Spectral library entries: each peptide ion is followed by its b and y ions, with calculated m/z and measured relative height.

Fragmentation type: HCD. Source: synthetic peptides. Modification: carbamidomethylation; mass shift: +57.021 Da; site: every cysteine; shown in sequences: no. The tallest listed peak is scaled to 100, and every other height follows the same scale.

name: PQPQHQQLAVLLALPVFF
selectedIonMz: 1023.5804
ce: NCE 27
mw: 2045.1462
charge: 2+
mz: [509.276, 712.904, 677.385, 620.844, 1537.885, 564.301, 313.155, 1424.801, 769.446, 1240.680, 622.360, 1127.596, 1353.764, 1028.527, 514.767]
I: [100, 88, 64, 60, 48, 39, 36, 31, 28, 21, 20, 11, 11, 9, 8]
assignment: ["y4", "b13++", "b12++", "b11++", "b14", "b10++", "y2", "b13", "b14++", "b11", "y5", "b10", "b12", "b9", "b9++"]

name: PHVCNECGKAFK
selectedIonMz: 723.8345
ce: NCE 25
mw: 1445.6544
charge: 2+
mz: [235.119, 1212.550, 675.308, 650.782, 1113.482, 294.181, 1082.451, 953.451, 334.187, 577.247, 147.113]
I: [100, 78, 66, 52, 49, 26, 21, 19, 18, 15, 13]
assignment: ["b2", "y10", "y11++", "b11++", "y9", "y2", "b9", "y8", "b3", "b10++", "y1"]

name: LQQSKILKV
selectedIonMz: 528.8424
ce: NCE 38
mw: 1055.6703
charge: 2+
mz: [242.150, 246.181, 698.420, 815.535, 687.476, 359.265, 370.208, 585.336, 811.504, 118.086, 472.349, 600.444, 943.594, 470.303]
I: [100, 100, 50, 37, 29, 29, 21, 19, 16, 15, 15, 13, 6, 3]
assignment: ["b2", "y2", "b6", "y7", "y6", "y3", "b3", "b5", "b7", "y1", "y4", "y5", "y8", "b8++"]

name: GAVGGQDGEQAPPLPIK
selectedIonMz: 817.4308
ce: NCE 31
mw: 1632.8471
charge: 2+
mz: [664.439, 357.250, 735.476, 1164.626, 1049.599, 1406.727, 147.113, 567.386, 285.156, 1349.706, 863.535, 970.422, 228.134, 1277.612, 342.177, 992.578, 1292.684, 260.197, 470.236, 771.327, 753.402, 585.263]
I: [100, 65, 25, 24, 23, 17, 14, 12, 10, 10, 10, 10, 9, 6, 5, 5, 4, 4, 4, 4, 3, 3]
assignment: ["y6", "y3", "y7", "y11", "y10", "y14", "y1", "y5", "b4", "y13", "y8", "b11", "b3", "b14", "b5", "y9", "y12", "y2", "b6", "b9", "y15++", "b7"]

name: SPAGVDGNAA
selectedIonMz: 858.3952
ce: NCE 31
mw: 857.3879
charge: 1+
mz: [313.151, 412.219, 527.246, 769.348, 256.129, 185.092, 771.363]
I: [100, 98, 54, 36, 29, 26, 23]
assignment: ["b4", "b5", "b6", "b9", "b3", "b2", "y9"]